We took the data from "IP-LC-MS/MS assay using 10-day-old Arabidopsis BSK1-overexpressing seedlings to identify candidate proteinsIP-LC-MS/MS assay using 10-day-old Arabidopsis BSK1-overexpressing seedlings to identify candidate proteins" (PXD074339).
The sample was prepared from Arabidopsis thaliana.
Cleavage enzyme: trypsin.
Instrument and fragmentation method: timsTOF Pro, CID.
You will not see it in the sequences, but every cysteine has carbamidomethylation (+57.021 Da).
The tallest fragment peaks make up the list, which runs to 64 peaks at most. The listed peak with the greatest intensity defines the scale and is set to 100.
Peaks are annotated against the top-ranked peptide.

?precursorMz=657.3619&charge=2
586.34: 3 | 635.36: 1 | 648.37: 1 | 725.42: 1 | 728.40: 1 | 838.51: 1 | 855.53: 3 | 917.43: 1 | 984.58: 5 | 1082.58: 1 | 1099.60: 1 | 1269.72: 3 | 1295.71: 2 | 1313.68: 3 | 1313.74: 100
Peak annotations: y5 = 586.34 | y7 +IR = 855.53 | y8 +E = 984.58 | y9 +D = 1099.60 | b6 = 728.40 | y6-NH3 = 725.42 | y7-NH3 = 838.51 | y9-NH3 = 1082.58 | p-H2O^2+ = 648.37 | p = 1313.74
Sequence: TLDEIRPINSR (good, 90%)
Chemical formula: C55H96N18O19
Calculated mass: 1312.7099 Da
Explained intensity: 92%
Bonds covered: 4 of 10
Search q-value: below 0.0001
Order taken from the database: T1-L2, I5-R6, P7-R11